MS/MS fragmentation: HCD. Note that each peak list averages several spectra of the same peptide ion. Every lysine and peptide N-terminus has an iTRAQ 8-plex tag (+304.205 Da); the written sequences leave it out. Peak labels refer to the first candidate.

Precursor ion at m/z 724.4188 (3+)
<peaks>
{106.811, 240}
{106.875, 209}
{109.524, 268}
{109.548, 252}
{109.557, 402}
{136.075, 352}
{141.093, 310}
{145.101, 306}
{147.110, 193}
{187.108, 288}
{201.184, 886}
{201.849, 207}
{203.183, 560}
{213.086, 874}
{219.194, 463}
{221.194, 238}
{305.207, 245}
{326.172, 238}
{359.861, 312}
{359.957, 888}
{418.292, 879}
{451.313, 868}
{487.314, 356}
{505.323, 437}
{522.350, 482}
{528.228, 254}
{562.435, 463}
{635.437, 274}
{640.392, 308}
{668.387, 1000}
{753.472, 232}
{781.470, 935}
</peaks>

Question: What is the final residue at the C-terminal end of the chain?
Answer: K, that is, lysine.

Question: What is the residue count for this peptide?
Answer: It has 14 residues.

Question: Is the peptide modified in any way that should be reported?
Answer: None to report.

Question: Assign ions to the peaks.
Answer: 451.313 y1, 522.350 y2, 635.437 y3, 418.292 b1, 505.323 b2, 668.387 b3, 781.470 b4, 487.314 b2-H2O, 640.392 a3, 753.472 a4, 213.086 int. PD, 326.172 int. LPD, 528.228 int. PDLSD, 136.075 imm(Y), 305.207 cleaved tag

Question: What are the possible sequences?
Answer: LSYLPDLSDVELAK
ID confidence: high, 99%
Runners-up: nothing close

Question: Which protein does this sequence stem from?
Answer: Ribulose bisphosphate carboxylase small subunit 2B, chloroplastic (RBCS-2B, P10797), residues 70 to 83; the same sequence is also encoded elsewhere (other genes: 1).

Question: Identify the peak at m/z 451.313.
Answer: m/z 451.313 is due to y1, that is, the last residue (K), charge 1+.